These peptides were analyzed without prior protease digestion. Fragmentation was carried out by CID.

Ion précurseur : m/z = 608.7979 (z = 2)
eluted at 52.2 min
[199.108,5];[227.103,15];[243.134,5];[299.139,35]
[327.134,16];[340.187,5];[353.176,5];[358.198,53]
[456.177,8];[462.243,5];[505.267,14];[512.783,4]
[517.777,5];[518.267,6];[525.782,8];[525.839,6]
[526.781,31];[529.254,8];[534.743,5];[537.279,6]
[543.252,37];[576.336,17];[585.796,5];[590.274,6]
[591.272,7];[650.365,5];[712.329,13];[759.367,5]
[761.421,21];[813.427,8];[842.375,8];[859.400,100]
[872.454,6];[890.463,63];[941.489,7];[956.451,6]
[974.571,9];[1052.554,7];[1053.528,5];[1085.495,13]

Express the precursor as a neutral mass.
A neutral mass of 1215.581 Da follows from (m/z − 1.00728) × 2.

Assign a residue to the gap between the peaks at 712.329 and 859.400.
Between the peaks lies a gap of 147.071, matching phenylalanine (F), for which the residue mass is 147.068.

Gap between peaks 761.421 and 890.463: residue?
The interval measures 129.042 and matches glutamate (E), residue mass 129.043.

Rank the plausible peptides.
YYEKQFPEI
Match confidence: 99%

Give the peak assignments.
internal PE-CO at 199.108, internal PE at 227.103, y2-H2O at 243.134, a2 at 299.139, b2 at 327.134, y3-H2O at 340.187, y3 at 358.198, b3 at 456.177, y4 at 505.267, y8-H2O++ at 518.267, b8-NH3++ at 534.743, b8++ at 543.252, b5 at 712.329, y6 at 761.421, b6-NH3 at 842.375, b6 at 859.400, y7-H2O at 872.454, y7 at 890.463, b7 at 956.451, y8 at 1053.528, b8 at 1085.495
Looks chimeric with: IYQYIQSRF (2+), giving y4 at 537.279, y5 at 650.365, y6 at 813.427, y7 at 941.489, b8 at 1052.554